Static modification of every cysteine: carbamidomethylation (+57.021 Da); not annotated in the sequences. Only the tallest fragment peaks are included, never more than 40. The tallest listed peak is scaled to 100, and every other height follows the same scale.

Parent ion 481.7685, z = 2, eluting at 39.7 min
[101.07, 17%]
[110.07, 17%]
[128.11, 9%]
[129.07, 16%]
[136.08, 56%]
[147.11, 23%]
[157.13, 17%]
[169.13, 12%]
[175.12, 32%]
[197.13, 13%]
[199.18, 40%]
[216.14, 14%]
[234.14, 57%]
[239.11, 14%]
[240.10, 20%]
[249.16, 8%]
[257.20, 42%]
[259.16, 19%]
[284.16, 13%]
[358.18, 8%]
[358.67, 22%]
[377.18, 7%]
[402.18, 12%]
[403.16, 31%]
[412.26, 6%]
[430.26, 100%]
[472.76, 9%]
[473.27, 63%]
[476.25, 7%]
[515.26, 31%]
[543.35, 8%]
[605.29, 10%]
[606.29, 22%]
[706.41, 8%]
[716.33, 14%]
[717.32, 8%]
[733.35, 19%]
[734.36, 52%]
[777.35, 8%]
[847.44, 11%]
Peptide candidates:
- QQYIPVSK - near certain
Modified residues: none
Molecular formula: C44H71N11O13
Precursor mass error: -0.9 ppm
Explained intensity: 50%
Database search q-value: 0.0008
From protein: Dynein, axonemal, heavy chain 3, isoform D (Dnah3, Q9VZ77)
Taxon: Drosophila melanogaster
Measured neutral mass: 961.522 Da
Order not fixed by the main ion series: P5-V6
Fragment ions: a(1) 101.07, Y immonium 136.08, y(1) 147.11, internal-PV-CO 169.13, internal-PV 197.13, y(2)-H2O 216.14, y(2) 234.14, b(2)-H2O 239.11, b(2)-NH3 240.10, internal-PVS 284.16, b(3)-H2O 402.18, b(3)-NH3 403.16, y(4)-H2O 412.26, y(4) 430.26, parent-H2O 2+ 472.76, b(4)-H2O 515.26, y(5) 543.35, y(6) 706.41

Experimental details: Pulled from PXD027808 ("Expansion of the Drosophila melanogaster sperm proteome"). The origin of the sample is Drosophila melanogaster. Experimental condition: strain: w1118; material: sperm from seminal vesicles; time: 7 days old; medium: cornmeal medium. The digesting enzyme was trypsin. The instrument in this experiment was Q Exactive.